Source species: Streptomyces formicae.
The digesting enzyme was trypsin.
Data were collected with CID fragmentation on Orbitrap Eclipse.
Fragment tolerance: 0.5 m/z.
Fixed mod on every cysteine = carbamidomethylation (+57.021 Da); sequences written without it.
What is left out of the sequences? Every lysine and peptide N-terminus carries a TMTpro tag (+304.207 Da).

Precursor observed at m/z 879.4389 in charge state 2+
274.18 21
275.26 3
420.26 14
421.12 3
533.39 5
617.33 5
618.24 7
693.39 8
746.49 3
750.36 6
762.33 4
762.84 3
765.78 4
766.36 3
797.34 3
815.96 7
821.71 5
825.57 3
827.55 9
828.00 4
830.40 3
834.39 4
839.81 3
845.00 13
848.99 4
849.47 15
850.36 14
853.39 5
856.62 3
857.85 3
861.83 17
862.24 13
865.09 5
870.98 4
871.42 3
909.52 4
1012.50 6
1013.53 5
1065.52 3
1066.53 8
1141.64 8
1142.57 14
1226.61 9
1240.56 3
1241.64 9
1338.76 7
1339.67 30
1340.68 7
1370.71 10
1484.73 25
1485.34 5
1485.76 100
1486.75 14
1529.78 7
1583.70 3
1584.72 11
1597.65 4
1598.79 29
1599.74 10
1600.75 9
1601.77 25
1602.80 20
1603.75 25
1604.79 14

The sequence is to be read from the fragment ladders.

A neutral mass of 1756.863 Da follows from the precursor at m/z 879.4389 with charge 2+.

y series, reading in from the C-terminus, initial value water plus a proton (19.018):
y2 274.18: +255.16 = a gap, perhaps R + V
y(n) 617.33: +343.15 = a gap that this step does not resolve
y(n) 746.49: +129.16 = E
y(n) 909.52: +163.03 = Y
y(n) 1065.52: +156.00 = a gap, perhaps R, or G + V
y(n) 1338.76: +273.24 = a gap, perhaps C(+57.02) + L/I, or S + W
MH+ - last y ion: 419.11 = D with the terminal +304.21

Reading the b ions from the N-terminus, with a proton (1.007) as the start:
b1 420.26: +419.25 = D with the terminal +304.21
b2 533.39: +113.13 = L/I
b3 693.39: +160.00 = C(+57.02)
b4 750.36: +56.97 = G
b5 849.47: +99.11 = V
b6 1012.50: +163.03 = Y
b7 1141.64: +129.14 = E
b8 1240.56: +98.92 = V
b10 1484.73: +244.17 = a gap, perhaps D + E, or F + P, or L/I + M, or M(+15.99) + P
b11 1583.70: +98.97 = V
From the last b ion to the whole peptide (MH+, less water): 156.16 = R

Together the steps give DLCGVYEV[gap 244.17]VR, with each open stretch written as its mass. L = Leu or Ile.

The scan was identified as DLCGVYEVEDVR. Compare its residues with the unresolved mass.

244.17 = ED (calculated 244.070)
The whole peptide comes to 1756.863 Da, against 1756.863 measured.

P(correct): 99%
Identified fragments:
m/z 274.18: y2 +VR
m/z 617.33: y5 +VED
m/z 746.49: y6 +E
m/z 909.52: y7 +Y
m/z 1065.52: y9 +GV
m/z 1338.76: y11 +LC
m/z 420.26: b1 +D
m/z 533.39: b2 +L
m/z 693.39: b3 +C
m/z 750.36: b4 +G
m/z 849.47: b5 +V
m/z 1012.50: b6 +Y
m/z 1141.64: b7 +E
m/z 1240.56: b8 +V
m/z 1484.73: b10 +ED
m/z 1583.70: b11 +V
m/z 421.12: b1 iso1